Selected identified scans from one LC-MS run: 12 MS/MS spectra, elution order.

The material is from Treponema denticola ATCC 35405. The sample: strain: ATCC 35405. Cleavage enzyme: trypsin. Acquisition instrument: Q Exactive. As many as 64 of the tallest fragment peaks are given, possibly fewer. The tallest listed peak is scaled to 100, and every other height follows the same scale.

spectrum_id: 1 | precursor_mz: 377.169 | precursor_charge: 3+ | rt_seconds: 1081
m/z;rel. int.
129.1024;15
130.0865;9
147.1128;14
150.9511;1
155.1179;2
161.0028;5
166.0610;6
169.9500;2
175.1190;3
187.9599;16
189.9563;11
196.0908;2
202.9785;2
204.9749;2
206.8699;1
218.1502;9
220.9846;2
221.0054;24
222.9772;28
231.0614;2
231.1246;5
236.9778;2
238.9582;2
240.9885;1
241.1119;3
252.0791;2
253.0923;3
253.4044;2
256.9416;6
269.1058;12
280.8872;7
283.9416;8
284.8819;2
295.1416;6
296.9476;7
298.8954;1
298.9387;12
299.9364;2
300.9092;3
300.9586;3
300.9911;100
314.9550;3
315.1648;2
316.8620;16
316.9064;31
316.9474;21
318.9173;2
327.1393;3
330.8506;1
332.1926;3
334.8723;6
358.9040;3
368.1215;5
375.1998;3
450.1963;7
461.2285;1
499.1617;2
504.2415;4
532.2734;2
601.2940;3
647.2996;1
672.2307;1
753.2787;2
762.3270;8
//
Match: VMHDDAENAK
Conf.: 90%
Labelled peaks:
129.1024  y1-H2O
130.0865  y1-NH3
147.1128  y1
218.1502  y2
231.1246  y4++
315.1648  y3-NH3
332.1926  y3
450.1963  y8++
532.2734  y5
647.2996  y6
762.3270  y7

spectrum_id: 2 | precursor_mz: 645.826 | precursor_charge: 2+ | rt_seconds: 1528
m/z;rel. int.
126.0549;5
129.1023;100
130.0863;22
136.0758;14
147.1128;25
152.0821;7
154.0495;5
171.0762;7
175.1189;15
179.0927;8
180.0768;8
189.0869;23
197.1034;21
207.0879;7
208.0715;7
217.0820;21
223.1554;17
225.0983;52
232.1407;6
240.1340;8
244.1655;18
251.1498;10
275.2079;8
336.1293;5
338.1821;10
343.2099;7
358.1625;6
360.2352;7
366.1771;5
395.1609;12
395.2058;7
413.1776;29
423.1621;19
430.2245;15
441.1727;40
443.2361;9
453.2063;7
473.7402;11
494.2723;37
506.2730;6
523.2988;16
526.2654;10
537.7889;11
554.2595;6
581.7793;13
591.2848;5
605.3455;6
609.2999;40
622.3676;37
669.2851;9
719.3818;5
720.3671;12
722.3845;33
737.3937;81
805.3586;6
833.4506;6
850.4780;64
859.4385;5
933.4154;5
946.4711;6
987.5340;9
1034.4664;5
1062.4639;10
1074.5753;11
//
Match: SESHIDVYGRK
Conf.: 99%
Labelled peaks:
129.1023  y1-H2O
130.0863  y1-NH3
136.0758  immonium Y
147.1128  y1
189.0869  a2
197.1034  internal SH-CO
207.0879  internal SH-H2O
217.0820  b2
223.1554  internal HI-CO
225.0983  internal SH
251.1498  internal HI
338.1821  internal SHI
343.2099  y3-NH3
360.2352  y3
366.1771  internal HID
413.1776  a4
423.1621  b4-H2O
441.1727  b4
453.2063  internal SHID
494.2723  y8++
506.2730  y4-NH3
523.2988  y4
526.2654  a5
537.7889  y9++
554.2595  b5
605.3455  y5-NH3
622.3676  y5
669.2851  b6
719.3818  y6-H2O
720.3671  y6-NH3
737.3937  y6
833.4506  y7-NH3
850.4780  y7
987.5340  y8
1074.5753  y9

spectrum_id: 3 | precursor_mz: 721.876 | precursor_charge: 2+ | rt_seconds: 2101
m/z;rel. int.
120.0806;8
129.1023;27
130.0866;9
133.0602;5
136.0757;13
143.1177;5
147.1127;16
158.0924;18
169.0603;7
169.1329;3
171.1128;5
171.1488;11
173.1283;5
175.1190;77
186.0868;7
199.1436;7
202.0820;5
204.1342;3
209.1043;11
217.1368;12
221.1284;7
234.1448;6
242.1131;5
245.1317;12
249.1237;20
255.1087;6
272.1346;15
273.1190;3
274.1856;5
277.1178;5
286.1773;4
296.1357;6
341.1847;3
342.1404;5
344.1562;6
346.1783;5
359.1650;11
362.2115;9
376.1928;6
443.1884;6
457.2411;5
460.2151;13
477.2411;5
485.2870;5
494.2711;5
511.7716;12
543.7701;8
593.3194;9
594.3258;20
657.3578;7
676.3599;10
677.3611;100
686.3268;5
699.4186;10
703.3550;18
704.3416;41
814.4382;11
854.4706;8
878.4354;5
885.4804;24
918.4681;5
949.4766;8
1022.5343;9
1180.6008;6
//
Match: VVSAHADTLGAM[+15.9949]VR
Conf.: 99%
Labelled peaks:
158.0924  y1-NH3
171.1488  a2
175.1190  y1
199.1436  b2
274.1856  y2
286.1773  b3
296.1357  internal SAH
494.2711  b5
511.7716  b11++
543.7701  y10++
699.4186  y7-CH4SO
814.4382  y8-CH4SO
878.4354  y8
885.4804  y9-CH4SO
949.4766  y9
1022.5343  b11
1180.6008  y12-CH4SO

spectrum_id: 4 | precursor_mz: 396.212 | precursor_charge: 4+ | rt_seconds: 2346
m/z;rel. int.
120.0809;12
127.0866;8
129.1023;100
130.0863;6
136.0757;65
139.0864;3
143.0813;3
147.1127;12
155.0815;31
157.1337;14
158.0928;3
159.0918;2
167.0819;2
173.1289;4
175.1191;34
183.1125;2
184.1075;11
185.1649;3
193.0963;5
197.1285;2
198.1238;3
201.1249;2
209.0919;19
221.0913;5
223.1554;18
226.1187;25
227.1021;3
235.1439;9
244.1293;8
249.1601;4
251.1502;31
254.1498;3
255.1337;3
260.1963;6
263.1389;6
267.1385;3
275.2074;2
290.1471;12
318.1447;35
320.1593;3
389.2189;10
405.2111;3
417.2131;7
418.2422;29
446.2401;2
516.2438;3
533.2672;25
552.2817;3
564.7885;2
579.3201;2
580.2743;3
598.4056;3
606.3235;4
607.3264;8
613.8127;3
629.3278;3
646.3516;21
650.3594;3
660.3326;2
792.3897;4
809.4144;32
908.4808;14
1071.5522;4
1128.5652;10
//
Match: IDKPGYVYLDKDR
Conf.: 99%
Labelled peaks:
136.0757  immonium Y
158.0928  y1-NH3
175.1191  y1
201.1249  a2
267.1385  y4++
290.1471  y2
318.1447  internal PGY
320.1593  internal GYV
405.2111  y6++
417.2131  internal PGYV
418.2422  y3
446.2401  internal KPGY
516.2438  y4-NH3
533.2672  y4
564.7885  y9++
580.2743  internal PGYVY
629.3278  y5-NH3
646.3516  y5
792.3897  y6-NH3
809.4144  y6
908.4808  y7
1071.5522  y8
1128.5652  y9

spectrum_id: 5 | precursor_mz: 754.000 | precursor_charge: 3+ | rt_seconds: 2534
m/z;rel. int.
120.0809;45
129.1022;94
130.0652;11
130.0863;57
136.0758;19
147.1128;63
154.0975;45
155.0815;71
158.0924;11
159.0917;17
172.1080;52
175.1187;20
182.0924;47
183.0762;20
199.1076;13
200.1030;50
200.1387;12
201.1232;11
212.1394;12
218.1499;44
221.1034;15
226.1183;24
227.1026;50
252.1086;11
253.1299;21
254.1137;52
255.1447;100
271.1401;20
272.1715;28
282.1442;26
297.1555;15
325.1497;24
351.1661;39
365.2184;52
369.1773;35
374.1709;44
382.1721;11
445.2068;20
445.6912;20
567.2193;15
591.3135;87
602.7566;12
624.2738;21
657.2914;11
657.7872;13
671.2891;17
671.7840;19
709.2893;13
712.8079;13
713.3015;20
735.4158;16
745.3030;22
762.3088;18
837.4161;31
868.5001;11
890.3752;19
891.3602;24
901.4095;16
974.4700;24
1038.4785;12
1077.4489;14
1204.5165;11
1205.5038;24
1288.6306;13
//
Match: QAAAGENHEWQHM[+15.9949]YPEFAK
Conf.: 90%
Labelled peaks:
120.0809  immonium F
129.1022  y1-H2O
130.0863  y1-NH3
136.0758  immonium Y
147.1128  y1
159.0917  immonium W
172.1080  a2
182.0924  b2-H2O
183.0762  b2-NH3
199.1076  internal PE-CO
200.1030  b2
200.1387  y2-H2O
201.1232  y2-NH3
218.1499  y2
227.1026  internal PE
252.1086  internal NH
253.1299  b3-H2O
254.1137  b3-NH3
271.1401  b3
325.1497  b4-NH3
365.2184  y3
369.1773  y6-NH3++
374.1709  internal PEF
382.1721  b5-NH3
445.2068  internal PEFA
445.6912  b9-H2O++
591.3135  y5
602.7566  b11-H2O++
624.2738  b7-H2O
671.2891  b12-H2O++
671.7840  b12-NH3++
745.3030  b13-NH3++
837.4161  y7-CH4SO
890.3752  b9-H2O
891.3602  b9-NH3
901.4095  y7
974.4700  y8-CH4SO
1038.4785  y8
1204.5165  b11-H2O
1205.5038  b11-NH3

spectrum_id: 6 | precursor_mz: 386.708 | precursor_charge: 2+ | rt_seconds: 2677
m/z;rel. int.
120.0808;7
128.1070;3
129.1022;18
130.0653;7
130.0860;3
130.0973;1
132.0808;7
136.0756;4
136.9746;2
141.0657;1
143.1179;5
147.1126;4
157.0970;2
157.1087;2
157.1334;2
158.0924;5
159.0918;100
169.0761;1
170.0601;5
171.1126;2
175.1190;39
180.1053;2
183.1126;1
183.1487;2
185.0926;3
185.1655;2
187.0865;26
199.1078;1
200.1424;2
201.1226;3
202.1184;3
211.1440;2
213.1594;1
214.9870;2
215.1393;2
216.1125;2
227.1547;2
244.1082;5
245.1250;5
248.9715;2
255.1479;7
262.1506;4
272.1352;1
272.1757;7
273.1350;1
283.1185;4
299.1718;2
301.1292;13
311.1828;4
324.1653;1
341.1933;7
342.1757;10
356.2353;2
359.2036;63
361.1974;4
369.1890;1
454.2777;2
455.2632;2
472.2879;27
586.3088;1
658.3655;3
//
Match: GGWLPSR
Conf.: 99%
Labelled peaks:
157.0970  internal PS-CO
157.1087  y1-H2O
158.0924  y1-NH3
159.0918  immonium W
175.1190  y1
183.1487  internal LP-CO
185.0926  internal PS
211.1440  internal LP
216.1125  internal GW-CO
244.1082  internal GW
245.1250  y2-NH3
262.1506  y2
273.1350  a3
283.1185  b3-H2O
301.1292  b3
341.1933  y3-H2O
342.1757  y3-NH3
359.2036  y3
454.2777  y4-H2O
455.2632  y4-NH3
472.2879  y4
658.3655  y5

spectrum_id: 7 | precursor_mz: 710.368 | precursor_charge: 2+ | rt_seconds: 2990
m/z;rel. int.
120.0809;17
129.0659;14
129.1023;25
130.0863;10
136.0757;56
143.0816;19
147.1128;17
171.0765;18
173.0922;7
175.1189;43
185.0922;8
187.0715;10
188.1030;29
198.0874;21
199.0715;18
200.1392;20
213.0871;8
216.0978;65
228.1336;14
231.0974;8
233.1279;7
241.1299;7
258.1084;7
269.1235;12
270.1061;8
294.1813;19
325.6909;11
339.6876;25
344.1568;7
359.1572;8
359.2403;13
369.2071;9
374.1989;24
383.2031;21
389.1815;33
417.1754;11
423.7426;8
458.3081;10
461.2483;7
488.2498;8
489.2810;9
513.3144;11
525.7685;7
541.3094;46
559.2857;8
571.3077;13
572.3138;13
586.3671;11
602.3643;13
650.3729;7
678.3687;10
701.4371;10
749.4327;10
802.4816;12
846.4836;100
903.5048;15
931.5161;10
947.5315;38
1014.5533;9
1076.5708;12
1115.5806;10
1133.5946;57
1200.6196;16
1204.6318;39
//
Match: NTAGETPYQVALR
Conf.: 99%
Labelled peaks:
129.0659  internal AG
136.0757  immonium Y
173.0922  internal TA
175.1189  y1
187.0715  internal GE
188.1030  a2
198.0874  b2-H2O
199.0715  b2-NH3
200.1392  internal QV-CO
213.0871  internal ET-H2O
216.0978  b2
228.1336  internal QV
231.0974  internal ET
258.1084  internal AGE
269.1235  b3-H2O
270.1061  b3-NH3
344.1568  b4
359.1572  internal TAGE
359.2403  y3
389.1815  internal PYQ
423.7426  y7++
458.3081  y4
488.2498  internal PYQV
559.2857  internal PYQVA
586.3671  y5
749.4327  y6
846.4836  y7
947.5315  y8
1076.5708  y9
1115.5806  y10-H2O
1133.5946  y10
1204.6318  y11

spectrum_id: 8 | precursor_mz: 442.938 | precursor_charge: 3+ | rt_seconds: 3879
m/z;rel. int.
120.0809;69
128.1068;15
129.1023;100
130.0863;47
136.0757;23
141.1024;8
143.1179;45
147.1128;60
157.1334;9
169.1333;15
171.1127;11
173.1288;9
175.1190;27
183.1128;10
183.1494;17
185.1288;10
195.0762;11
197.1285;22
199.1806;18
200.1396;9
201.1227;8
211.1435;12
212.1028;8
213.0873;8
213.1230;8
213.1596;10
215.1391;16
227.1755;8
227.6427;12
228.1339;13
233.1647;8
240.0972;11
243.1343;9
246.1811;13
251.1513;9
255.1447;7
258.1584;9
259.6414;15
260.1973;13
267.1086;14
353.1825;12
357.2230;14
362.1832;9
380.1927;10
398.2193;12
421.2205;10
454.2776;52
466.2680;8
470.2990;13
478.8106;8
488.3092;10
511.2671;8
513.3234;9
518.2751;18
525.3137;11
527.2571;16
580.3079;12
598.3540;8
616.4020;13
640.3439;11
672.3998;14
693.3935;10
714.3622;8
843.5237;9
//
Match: QELLNLKEIVK
Conf.: 99%
Labelled peaks:
129.1023  y1-H2O
130.0863  y1-NH3
147.1128  y1
240.0972  b2-H2O
246.1811  y2
353.1825  b3-H2O
466.2680  b4-H2O
470.2990  y4-H2O
478.8106  y8++
488.3092  y4
580.3079  b5-H2O
616.4020  y5
693.3935  b6-H2O
843.5237  y7

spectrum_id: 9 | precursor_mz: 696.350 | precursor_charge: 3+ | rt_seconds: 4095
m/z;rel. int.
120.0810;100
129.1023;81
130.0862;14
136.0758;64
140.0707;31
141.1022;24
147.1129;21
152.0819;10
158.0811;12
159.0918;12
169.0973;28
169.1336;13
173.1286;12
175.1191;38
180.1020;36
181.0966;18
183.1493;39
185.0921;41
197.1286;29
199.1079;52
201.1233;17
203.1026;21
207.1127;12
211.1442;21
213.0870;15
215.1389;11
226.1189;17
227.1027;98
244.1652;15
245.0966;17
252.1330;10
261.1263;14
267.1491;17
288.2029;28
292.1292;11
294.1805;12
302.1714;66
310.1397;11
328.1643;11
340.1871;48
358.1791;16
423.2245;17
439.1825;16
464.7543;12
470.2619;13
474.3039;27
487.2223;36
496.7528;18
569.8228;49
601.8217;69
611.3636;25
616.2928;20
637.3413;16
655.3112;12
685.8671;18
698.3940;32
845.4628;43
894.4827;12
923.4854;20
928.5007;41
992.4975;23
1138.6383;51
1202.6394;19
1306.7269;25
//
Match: ETPELM[+15.9949]PAPIM[+15.9949]FSHSVLR
Conf.: 99%
Labelled peaks:
120.0810  immonium F
175.1191  y1
203.1026  a2
213.0870  b2-H2O
288.2029  y2
310.1397  b3-H2O
340.1871  internal PEL
358.1791  internal LM[+15.9949]P
439.1825  b4-H2O
464.7543  y8-CH4SO++
474.3039  y4
487.2223  internal PELM[+15.9949]
496.7528  y8++
569.8228  y10-CH4SO++
601.8217  y10++
611.3636  y5
637.3413  y11++
655.3112  internal PELM[+15.9949]PA
685.8671  y12++
698.3940  y6
845.4628  y7
928.5007  y8-CH4SO
992.4975  y8
1138.6383  y10-CH4SO
1202.6394  y10
1306.7269  y12-CH4SO

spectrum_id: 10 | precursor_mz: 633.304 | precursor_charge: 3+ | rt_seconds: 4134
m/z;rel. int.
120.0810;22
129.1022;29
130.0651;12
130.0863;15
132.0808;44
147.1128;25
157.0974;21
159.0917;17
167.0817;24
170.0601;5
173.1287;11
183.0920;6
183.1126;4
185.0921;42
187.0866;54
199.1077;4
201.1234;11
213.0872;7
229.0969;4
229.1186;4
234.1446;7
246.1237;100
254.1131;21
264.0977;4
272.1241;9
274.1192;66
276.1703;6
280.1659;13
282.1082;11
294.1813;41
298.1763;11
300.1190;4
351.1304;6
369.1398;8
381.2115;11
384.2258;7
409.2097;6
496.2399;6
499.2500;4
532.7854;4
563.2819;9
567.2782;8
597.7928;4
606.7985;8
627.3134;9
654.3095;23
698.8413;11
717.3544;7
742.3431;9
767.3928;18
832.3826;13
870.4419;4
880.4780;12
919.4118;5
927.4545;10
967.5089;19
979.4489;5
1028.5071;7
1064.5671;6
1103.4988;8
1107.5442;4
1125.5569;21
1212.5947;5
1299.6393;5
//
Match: SWIDPSSPTGKDFADFK
Conf.: 99%
Labelled peaks:
120.0810  immonium F
129.1022  y1-H2O
130.0863  y1-NH3
147.1128  y1
157.0974  internal PS-CO
159.0917  immonium W
167.0817  internal PS-H2O
185.0921  internal PS
199.1077  internal PT
201.1234  internal ID-CO
213.0872  internal DP
229.1186  internal ID
246.1237  a2
254.1131  internal PSS-H2O
272.1241  internal PSS
274.1192  b2
276.1703  y2-H2O
282.1082  internal DPS-H2O
294.1813  y2
300.1190  internal DPS
384.2258  internal PTGK
409.2097  y3
499.2500  internal PTGKD
563.2819  y10++
597.7928  y11-H2O++
606.7985  y11++
627.3134  y5
698.8413  y13++
742.3431  y6
870.4419  y7
927.4545  y8
1028.5071  y9
1107.5442  y10-H2O
1125.5569  y10
1212.5947  y11

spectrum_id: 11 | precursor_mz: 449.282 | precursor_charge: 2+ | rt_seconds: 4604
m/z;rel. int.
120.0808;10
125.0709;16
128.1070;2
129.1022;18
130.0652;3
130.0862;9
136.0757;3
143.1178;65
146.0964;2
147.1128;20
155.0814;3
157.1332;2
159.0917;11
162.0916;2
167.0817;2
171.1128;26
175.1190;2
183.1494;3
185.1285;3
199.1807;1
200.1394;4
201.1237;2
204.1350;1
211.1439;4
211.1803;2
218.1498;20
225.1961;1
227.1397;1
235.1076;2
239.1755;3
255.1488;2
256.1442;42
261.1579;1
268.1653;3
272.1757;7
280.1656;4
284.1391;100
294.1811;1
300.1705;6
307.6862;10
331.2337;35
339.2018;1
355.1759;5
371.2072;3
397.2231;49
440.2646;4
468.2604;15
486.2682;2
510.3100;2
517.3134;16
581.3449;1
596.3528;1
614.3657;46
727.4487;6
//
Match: GLIPWLAK
Conf.: 99%
Labelled peaks:
129.1022  y1-H2O
130.0862  y1-NH3
143.1178  a2
147.1128  y1
157.1332  internal LA-CO
159.0917  immonium W
171.1128  b2
183.1494  internal IP-CO
185.1285  internal LA
200.1394  y2-H2O
201.1237  y2-NH3
211.1439  internal IP
218.1498  y2
256.1442  internal PW-CO
272.1757  internal WL-CO
284.1391  internal PW
300.1705  internal WL
307.6862  y5++
331.2337  y3
371.2072  internal WLA
397.2231  internal IPW
468.2604  internal PWLA
510.3100  internal LIPW
517.3134  y4
614.3657  y5
727.4487  y6

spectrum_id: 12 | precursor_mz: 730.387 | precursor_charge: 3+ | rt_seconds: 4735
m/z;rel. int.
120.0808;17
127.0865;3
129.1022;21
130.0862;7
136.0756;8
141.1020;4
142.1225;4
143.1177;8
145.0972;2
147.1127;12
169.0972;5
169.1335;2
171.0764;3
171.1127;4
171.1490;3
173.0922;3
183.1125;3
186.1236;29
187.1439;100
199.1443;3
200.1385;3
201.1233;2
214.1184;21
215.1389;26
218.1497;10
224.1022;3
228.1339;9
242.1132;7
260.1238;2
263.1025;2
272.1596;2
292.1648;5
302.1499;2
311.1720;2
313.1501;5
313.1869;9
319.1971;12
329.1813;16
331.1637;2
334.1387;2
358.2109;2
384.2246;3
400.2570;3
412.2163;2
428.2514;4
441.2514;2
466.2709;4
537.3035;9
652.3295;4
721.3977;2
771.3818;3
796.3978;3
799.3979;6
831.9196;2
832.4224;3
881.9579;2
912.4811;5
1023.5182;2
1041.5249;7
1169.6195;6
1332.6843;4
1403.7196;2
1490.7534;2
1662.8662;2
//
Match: TLNVVATSAYKELFDAFTAK
Conf.: 99%
Labelled peaks:
120.0808  immonium F
129.1022  y1-H2O
130.0862  y1-NH3
136.0756  immonium Y
143.1177  internal VA-CO
145.0972  internal AT-CO
147.1127  y1
171.1127  internal VA
171.1490  internal VV-CO
173.0922  internal AT
186.1236  internal NV-CO
187.1439  a2
199.1443  internal VV
200.1385  y2-H2O
201.1233  y2-NH3
214.1184  internal NV
215.1389  b2
218.1497  y2
228.1339  internal LN
242.1132  internal ATS-H2O
260.1238  internal ATS
263.1025  internal FD
272.1596  internal VAT
292.1648  internal YK
311.1720  b3-H2O
313.1869  internal NVV
319.1971  y3
329.1813  b3
331.1637  internal ATSA
334.1387  internal FDA
384.2246  internal NVVA
400.2570  a4
428.2514  b4
466.2709  y4
537.3035  y5
652.3295  y6
796.3978  y14++
799.3979  y7
831.9196  y15++
832.4224  y15++ 13C
912.4811  y8
1023.5182  y9-H2O
1041.5249  y9
1169.6195  y10
1332.6843  y11
1403.7196  y12
1490.7534  y13